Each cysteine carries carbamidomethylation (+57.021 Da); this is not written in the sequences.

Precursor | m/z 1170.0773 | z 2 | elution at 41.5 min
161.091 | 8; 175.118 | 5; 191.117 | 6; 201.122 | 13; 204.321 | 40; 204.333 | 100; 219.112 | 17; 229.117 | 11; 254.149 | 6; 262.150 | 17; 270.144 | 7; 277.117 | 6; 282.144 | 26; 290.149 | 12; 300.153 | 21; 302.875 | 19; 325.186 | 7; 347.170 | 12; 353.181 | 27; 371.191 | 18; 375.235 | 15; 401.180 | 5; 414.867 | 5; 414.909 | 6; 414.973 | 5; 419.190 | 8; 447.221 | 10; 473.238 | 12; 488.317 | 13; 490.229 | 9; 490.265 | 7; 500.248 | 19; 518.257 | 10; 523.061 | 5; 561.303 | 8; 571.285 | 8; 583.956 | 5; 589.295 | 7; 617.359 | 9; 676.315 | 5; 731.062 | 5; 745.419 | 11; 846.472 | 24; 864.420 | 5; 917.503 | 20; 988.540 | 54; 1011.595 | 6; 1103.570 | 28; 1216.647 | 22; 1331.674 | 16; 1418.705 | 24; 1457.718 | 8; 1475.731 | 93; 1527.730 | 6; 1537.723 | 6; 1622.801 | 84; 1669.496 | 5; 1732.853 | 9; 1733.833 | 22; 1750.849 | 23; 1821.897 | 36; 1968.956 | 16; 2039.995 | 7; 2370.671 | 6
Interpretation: EVAAFAQFGSDLDAATQQ(deam)LLSR
Probability correct: 95%
Alternative assignments: none
Chemical formula: C102H159N27O36 | Precursor error: -1.7 ppm | Share of listed intensity explained: 72% | Bond coverage: 20 of 21 | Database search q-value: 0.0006 | Protein: ATP synthase F(1) complex subunit alpha, mitochondrial (Atp5f1a, Q03265) | Taxon: Mus musculus | Order not fixed by the main ion series: E1-V2
Identified fragments: {"y1": 175.118, "internal AF-CO": 191.117, "a2": 201.122, "internal AF": 219.112, "b2": 229.117, "y2": 262.150, "b3-H2O": 282.144, "internal AAF": 290.149, "b3": 300.153, "internal FAQ": 347.170, "b4-H2O": 353.181, "b4": 371.191, "y3": 375.235, "y4": 488.317, "a5": 490.265, "b5-H2O": 500.248, "b5": 518.257, "a6": 561.303, "b6-H2O": 571.285, "b6": 589.295, "y5": 617.359, "y6": 745.419, "y7": 846.472, "b8": 864.420, "y8": 917.503, "y9": 988.540, "y10": 1103.570, "y11": 1216.647, "y12": 1331.674, "y13": 1418.705, "y14-H2O": 1457.718, "y14": 1475.731, "y15": 1622.801, "y16-H2O": 1732.853, "y16-NH3": 1733.833, "y16": 1750.849, "y17": 1821.897, "y18": 1968.956, "y19": 2039.995}

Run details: Sampled organism(s): Mus musculus. Sample conditions: treatment: anti-MCCA antibody pull-down. Digestion was done with trypsin. MS instrument: Q Exactive | fragmentation: HCD.